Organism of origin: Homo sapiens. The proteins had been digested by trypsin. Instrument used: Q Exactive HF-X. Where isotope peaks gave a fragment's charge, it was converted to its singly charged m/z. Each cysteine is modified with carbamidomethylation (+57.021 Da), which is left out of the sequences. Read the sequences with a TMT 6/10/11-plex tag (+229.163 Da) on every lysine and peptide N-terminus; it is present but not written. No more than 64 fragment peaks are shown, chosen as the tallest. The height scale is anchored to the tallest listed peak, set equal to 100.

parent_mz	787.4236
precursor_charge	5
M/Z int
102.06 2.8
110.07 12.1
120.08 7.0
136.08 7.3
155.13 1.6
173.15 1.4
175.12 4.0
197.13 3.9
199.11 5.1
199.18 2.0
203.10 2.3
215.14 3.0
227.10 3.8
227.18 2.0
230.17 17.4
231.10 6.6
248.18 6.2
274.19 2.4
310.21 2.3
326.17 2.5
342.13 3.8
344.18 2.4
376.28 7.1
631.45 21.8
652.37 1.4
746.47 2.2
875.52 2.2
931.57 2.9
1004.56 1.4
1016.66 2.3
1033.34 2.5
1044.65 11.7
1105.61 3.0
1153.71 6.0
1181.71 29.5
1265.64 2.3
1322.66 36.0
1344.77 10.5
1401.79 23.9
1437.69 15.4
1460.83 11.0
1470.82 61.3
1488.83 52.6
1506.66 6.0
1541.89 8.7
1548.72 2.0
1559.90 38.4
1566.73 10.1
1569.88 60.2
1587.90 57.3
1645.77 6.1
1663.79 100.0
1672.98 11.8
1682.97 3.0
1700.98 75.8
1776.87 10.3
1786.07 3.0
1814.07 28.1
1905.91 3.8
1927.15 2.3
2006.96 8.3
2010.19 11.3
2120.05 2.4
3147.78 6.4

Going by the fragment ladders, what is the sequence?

The precursor m/z of 787.4236 at charge 5+ translates to a neutral mass of 3932.082 Da.

y fragments, read from the C-terminus, starting with one water and one proton (19.018):
y1 376.28: +357.26 = K(+229.16)
y3 631.45: +255.17 = a gap consistent with R + V
y4 746.47: +115.02 = D
y5 875.52: +129.05 = E
y6 1004.56: +129.04 = E
y7 1105.61: +101.05 = T
y8 1265.64: +160.03 = C(+57.02)
y9 1322.66: +57.02 = G
y10 1437.69: +115.03 = D
y11 1566.73: +129.04 = E
y12 1663.79: +97.06 = P
y13 1776.87: +113.08 = L/I
y14 1905.91: +129.04 = E
y15 2006.96: +101.05 = T
y16 2120.05: +113.09 = L/I
What is left from the last y ion to MH+: 1813.04 = a gap (residues unknown)

The b series is read from the N-terminus and starts from a proton (1.007):
b(n) 931.57: +930.56 = a gap (residues unknown)
b(n) 1044.65: +113.08 = L/I
b(n) 1181.71: +137.06 = H
b(n) 1344.77: +163.06 = Y
b(n) 1401.79: +57.02 = G
b(n) 1488.83: +87.04 = S
b(n) 1587.90: +99.07 = V
b(n) 1700.98: +113.08 = L/I
b(n) 1814.07: +113.09 = L/I
b(n) 1927.15: +113.08 = L/I

Combined: (930.56 Da)LHYGSVLLLTELPEDGCTEED(255.17 Da)K. These steps give only the mass of each gap. Read L as L or I.

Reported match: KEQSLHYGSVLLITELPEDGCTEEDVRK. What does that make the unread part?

[TMT6plex]-K[TMT6plex]EQS weighs 930.554, for the gap of 930.56.
VR weighs 255.170, for the gap of 255.17.
Whole peptide: calculated 3932.081 Da, measured 3932.082.

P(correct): 0.99
Explained peaks:
102.06 → immonium E
110.07 → immonium H
136.08 → immonium Y
197.13 → internal IT-H2O
199.11 → internal PE-CO
199.18 → internal LL-CO
203.10 → internal TE-CO
215.14 → internal IT
227.10 → internal PE
227.18 → internal LL
230.17 → intact tag
231.10 → internal TE
326.17 → internal ITE-H2O
342.13 → internal PED
344.18 → internal ITE
376.28 → y1+
631.45 → y3+
746.47 → y4+
875.52 → y5+
931.57 → b4+
1004.56 → y6+
1016.66 → a5+
1044.65 → b5+
1105.61 → y7+
1153.71 → a6+
1181.71 → b6+
1265.64 → y8+
1322.66 → y9+
1344.77 → b7+
1401.79 → b8+
1437.69 → y10+
1460.83 → a9+
1470.82 → b9-H2O+
1488.83 → b9+
1548.72 → y11-H2O+
1559.90 → a10+
1566.73 → y11+
1569.88 → b10-H2O+
1587.90 → b10+
1645.77 → y12-H2O+
1663.79 → y12+
1672.98 → a11+
1682.97 → b11-H2O+
1700.98 → b11+
1776.87 → y13+
1786.07 → a12+
1814.07 → b12+
1905.91 → y14+
1927.15 → b13+
2006.96 → y15+
2010.19 → b14-H2O+
2120.05 → y16+